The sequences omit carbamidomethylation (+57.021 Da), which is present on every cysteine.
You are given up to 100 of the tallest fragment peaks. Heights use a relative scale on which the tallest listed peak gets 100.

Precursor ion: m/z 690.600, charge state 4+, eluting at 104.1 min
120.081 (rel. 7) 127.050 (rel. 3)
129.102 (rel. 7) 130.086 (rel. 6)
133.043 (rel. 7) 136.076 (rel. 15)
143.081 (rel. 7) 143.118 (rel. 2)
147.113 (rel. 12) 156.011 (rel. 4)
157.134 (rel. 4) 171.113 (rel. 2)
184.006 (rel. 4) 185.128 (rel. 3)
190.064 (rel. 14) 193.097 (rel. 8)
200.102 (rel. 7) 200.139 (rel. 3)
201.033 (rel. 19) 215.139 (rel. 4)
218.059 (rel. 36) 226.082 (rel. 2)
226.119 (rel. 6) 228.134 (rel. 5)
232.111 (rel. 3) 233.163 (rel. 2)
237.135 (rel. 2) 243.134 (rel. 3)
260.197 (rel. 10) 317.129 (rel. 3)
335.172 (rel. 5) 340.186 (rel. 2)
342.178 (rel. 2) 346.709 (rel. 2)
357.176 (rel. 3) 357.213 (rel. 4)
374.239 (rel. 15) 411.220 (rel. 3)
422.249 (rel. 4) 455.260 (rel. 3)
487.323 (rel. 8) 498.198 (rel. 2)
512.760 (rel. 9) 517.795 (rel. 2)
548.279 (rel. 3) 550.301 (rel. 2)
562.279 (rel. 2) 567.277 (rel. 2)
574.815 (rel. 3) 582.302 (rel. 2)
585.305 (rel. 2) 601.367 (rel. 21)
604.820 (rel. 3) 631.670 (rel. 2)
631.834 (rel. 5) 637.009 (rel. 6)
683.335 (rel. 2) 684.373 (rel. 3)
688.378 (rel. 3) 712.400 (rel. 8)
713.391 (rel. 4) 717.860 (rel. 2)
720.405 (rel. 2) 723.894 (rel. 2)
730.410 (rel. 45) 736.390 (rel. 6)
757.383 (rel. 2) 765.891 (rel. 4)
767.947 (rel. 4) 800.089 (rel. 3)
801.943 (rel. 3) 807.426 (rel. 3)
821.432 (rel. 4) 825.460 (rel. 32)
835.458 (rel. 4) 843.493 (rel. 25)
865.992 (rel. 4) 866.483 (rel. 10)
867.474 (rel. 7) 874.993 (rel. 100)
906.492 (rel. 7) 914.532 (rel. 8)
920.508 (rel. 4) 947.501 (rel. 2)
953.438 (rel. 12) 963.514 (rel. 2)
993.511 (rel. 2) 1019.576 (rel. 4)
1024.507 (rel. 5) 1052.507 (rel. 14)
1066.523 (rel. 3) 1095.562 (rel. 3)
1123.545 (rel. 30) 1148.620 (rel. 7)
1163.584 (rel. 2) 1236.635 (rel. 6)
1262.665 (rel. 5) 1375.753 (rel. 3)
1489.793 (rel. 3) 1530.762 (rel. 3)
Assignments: imm F = 120.08 | y1-H2O = 129.10 | y1-NH3 = 130.09 | imm Y = 136.08 | b2 = 143.08 | y1 = 147.11 | b3 = 200.10 | y2 = 260.20 | y3-NH3 = 357.21 | y3 = 374.24 | y6(2+) = 411.22 | y9(2+) = 574.82 | y11(2+) = 631.83 | y5 = 684.37 | b8-H2O = 757.38 | y14(2+) = 765.89 | y6 = 821.43 | y7 = 920.51 | y9 = 1148.62 | y11 = 1262.67 | y14 = 1530.76
Best candidate: AAGYPTITHGLFPNGGGDLVHYFNIK
Est. probability: 90%
PTMs: none
Elemental formula: C129H187N33O35
Matched intensity: 18%
Order not shown by the fragments: Y4-F12, P13-G15, D18-L19, Y22-F23

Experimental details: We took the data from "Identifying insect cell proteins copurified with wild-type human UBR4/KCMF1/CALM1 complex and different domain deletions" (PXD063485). The sample is from Trichoplusia ni. Sample conditions: strain: High Five cells; material: purified recombinant human UBR4/KCMF1/CALM1 complex with copurified insect proteins; extract: HisTrap affinity and size-exclusion purification. Enzyme: trypsin. Instrument: Orbitrap Exploris 480 (fragmentation by HCD).